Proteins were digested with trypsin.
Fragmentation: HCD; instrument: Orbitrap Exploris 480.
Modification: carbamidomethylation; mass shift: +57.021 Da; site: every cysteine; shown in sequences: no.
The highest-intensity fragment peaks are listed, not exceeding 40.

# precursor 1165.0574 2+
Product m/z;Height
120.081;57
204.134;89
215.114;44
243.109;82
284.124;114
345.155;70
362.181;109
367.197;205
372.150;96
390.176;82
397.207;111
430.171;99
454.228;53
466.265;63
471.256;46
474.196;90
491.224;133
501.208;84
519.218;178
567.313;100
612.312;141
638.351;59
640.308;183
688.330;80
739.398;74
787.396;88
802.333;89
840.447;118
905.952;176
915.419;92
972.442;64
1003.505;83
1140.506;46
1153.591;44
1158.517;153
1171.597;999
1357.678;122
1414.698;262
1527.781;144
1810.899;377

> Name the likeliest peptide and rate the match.
  FGGGAEPGELGWPAYTTATVYGK | confident

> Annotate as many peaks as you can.
imm(F) = 120.081 | y_2 = 204.134 | GGGA internal = 243.109 | EPG internal = 284.124 | a_5 = 362.181 | y_3 = 367.197 | b_5 = 390.176 | PGEL internal = 397.207 | PGELG internal = 454.228 | y_4 = 466.265 | a_6 = 491.224 | b_6-18 = 501.208 | b_6 = 519.218 | y_5 = 567.313 | y_6 = 638.351 | PGELGW internal = 640.308 | y_7 = 739.398 | b_9 = 802.333 | y_8 = 840.447 | y_17(2+) = 905.952 | b_10 = 915.419 | b_11 = 972.442 | y_9 = 1003.505 | b_12-18 = 1140.506 | y_11-18 = 1153.591 | b_12 = 1158.517 | y_11 = 1171.597 | y_12 = 1357.678 | y_13 = 1414.698 | y_14 = 1527.781 | y_17 = 1810.899

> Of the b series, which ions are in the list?
b5, b6, b9, b10, b11 and b12.

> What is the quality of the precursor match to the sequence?
Calculated m/z: 1165.0604; error: -2.6 ppm.